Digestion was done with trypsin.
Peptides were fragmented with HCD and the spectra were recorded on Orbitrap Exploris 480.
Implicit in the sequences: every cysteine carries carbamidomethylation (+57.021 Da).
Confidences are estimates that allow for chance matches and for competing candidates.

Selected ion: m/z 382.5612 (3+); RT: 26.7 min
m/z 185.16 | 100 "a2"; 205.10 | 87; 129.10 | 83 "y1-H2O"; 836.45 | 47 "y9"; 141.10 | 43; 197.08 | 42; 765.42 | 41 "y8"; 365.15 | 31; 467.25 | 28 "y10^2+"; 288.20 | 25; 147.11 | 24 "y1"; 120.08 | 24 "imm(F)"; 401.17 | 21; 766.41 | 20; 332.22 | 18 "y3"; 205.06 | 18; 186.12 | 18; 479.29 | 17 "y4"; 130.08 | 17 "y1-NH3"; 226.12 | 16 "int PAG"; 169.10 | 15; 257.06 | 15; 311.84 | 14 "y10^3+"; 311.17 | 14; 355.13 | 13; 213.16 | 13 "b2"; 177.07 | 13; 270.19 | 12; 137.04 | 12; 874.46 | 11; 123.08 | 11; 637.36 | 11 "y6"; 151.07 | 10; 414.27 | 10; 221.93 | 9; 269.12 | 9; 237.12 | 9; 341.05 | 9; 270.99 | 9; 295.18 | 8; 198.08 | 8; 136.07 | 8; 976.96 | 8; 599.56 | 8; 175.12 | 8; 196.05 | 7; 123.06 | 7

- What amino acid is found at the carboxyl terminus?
  K = lysine.

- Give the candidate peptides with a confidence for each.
  VIPAGASAFGKK [secure]